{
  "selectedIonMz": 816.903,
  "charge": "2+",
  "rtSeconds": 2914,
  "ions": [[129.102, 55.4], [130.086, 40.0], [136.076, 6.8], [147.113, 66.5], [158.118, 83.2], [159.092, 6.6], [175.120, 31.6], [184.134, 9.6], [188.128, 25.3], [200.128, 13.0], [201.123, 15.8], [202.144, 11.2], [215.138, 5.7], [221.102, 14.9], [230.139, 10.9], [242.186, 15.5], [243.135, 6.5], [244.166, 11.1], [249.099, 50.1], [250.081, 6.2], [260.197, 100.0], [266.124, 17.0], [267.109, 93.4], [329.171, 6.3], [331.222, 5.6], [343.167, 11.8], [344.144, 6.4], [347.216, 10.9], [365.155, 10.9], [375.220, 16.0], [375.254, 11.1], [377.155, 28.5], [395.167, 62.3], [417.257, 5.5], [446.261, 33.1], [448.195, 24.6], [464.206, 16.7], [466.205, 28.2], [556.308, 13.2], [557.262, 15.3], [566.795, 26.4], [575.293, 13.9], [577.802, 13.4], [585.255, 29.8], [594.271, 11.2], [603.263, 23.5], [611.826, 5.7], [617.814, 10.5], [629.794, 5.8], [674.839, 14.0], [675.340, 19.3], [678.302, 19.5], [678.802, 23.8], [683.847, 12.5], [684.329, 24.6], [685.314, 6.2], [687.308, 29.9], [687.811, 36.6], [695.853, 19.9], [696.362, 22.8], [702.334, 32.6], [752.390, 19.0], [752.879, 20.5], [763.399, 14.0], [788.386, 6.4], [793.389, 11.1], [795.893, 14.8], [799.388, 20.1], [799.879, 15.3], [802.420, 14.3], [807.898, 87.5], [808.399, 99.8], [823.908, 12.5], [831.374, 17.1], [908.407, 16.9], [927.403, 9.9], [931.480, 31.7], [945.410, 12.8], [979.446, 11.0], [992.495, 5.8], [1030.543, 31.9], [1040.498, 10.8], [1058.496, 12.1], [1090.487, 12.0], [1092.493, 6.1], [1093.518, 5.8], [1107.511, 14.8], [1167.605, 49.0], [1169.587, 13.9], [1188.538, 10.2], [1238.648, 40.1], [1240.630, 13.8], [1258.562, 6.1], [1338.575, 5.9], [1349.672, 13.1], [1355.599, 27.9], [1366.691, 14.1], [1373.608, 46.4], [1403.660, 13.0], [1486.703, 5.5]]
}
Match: EHQAHVENLEADIK
Reliability: secure, 99%
Modifications: none | Chemical formula: C69H109N21O25 | Intensity explained: 69% | Cleavages seen: 13 of 13 | Neutral mass: 1631.791 Da | Order not shown by the fragments: none
Explained peaks:
y2+: 260.197
parent-NH3++: 808.399
b2+: 267.109
parent-H2O++: 807.898
y1+: 147.113
b3+: 395.167
y1-H2O+: 129.102
b2-H2O+: 249.099
y10+: 1167.605
b12+: 1373.608
y11+: 1238.648
y1-NH3+: 130.086
b12++ iso1: 687.811
y4+: 446.261
b6+: 702.334
y9+: 1030.543
y8+: 931.480
b12++: 687.308
b5-H2O+: 585.255
b3-H2O+: 377.155
b4+: 466.205
b12-H2O+: 1355.599
b4-H2O+: 448.195
b6-H2O+: 684.329
b12-NH3++: 678.802
b5+: 603.263
b12-H2O++: 678.302
y12-NH3++: 675.340
y13++: 752.390
b7+: 831.374
HQ internal: 266.124
b8-H2O++: 464.206
y3+: 375.220
y2-H2O+: 242.186
y7+: 802.420
y12+: 1366.691
y12-H2O++: 674.839
y5+: 575.293
y12-NH3+: 1349.672
b8+: 945.410
y12++: 683.847
b9+: 1058.496
b10++: 594.271
b9-H2O+: 1040.498
b8-H2O+: 927.403
LE internal: 243.135
b6-NH3+: 685.314
b11+: 1258.562
b11++: 629.794
LE-CO internal: 215.138
b13+: 1486.703

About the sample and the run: The biological material was derived from Homo sapiens. Experimental condition: run type: fraction series; strain: HEK293; material: cells; dose: 250 µg peptide; fraction: 03. Proteolytic enzyme: trypsin. The experiment used HCD for fragmentation.